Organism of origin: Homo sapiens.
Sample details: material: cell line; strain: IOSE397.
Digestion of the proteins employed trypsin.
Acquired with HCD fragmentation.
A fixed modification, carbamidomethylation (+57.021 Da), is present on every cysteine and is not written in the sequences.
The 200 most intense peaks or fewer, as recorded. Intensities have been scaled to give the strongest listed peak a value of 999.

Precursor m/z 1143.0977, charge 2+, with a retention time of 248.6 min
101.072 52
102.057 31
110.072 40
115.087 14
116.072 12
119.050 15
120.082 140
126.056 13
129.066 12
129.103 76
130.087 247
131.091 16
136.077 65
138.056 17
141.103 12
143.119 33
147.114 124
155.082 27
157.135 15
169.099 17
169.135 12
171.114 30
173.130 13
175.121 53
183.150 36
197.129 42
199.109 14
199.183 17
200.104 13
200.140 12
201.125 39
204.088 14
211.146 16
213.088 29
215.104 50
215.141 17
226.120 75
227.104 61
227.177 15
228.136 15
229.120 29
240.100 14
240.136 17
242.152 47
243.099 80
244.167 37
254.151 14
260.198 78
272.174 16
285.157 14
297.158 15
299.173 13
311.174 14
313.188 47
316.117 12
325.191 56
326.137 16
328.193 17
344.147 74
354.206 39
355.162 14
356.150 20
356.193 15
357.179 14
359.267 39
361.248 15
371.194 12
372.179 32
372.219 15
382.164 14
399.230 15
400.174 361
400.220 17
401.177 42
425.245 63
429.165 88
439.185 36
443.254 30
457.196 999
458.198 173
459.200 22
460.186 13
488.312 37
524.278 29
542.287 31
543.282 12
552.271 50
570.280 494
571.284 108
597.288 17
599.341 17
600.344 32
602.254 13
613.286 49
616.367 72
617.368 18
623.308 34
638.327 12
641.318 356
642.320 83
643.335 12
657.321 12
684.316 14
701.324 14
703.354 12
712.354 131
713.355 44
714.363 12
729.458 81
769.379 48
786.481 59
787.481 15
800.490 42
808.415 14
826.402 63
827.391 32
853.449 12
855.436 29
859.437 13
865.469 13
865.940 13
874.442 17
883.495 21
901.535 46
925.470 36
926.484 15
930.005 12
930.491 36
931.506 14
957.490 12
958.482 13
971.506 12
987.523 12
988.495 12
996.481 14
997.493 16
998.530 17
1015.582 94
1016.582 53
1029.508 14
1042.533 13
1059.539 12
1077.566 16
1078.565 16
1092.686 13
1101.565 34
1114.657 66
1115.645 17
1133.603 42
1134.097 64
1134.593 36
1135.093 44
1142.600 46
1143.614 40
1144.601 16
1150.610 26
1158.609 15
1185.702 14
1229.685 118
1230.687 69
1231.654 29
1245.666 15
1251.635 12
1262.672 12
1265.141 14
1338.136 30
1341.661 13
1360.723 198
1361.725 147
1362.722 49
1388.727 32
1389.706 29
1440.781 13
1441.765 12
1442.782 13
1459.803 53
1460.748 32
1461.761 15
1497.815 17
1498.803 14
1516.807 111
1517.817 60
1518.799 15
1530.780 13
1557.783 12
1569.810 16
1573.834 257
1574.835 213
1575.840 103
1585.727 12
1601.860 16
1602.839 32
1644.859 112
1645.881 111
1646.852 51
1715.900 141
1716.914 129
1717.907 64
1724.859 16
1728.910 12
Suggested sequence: (+43.01)-ELAAAAAAGGVSEEELVRRQSK
Reliability: 0.90
Modified residues: carbamylation on the N-terminus | Elemental formula: C94H161N31O35 | Bonds covered: 9 of 21 | Source protein: Tumor necrosis factor alpha-induced protein 2 (TNFAIP2, Q03169) | Organism: Homo sapiens | Precursor neutral mass: 2284.181 Da
Assignments: 147.114 = y1 | 1015.582 = y8 | 1360.723 = y11 | 1459.803 = y12 | 1516.807 = y13 | 1573.834 = y14 | 1644.859 = y15 | 1715.900 = y16 | 357.179 = b3 | 570.280 = b6 | 641.318 = b7 | 712.354 = b8 | 769.379 = b9 | 826.402 = b10 | 925.470 = b11 | 129.103 = y1-H2O | 130.087 = y1-NH3 | 1441.765 = y12-H2O | 1442.782 = y12-NH3 | 552.271 = b6-H2O | 623.308 = b7-H2O | 542.287 = a6 | 1134.097 = prec-H2O(2+) | 200.104 = AAG internal | 285.157 = AAAA internal | 101.072 = immonium Q | 131.091 = y1-NH3 iso1 | 571.284 = b6 iso1 | 642.320 = b7 iso1 | 713.355 = b8 iso1 | 714.363 = b8 iso2 | 1016.582 = y8 iso1 | 1134.593 = prec-H2O(2+) iso1 | 1135.093 = prec-H2O(2+) iso2 | 1361.725 = y11 iso1 | 1362.722 = y11 iso2 | 1517.817 = y13 iso1 | 1574.835 = y14 iso1 | 1575.840 = y14 iso2 | 1716.914 = y16 iso1 | 1717.907 = y16 iso2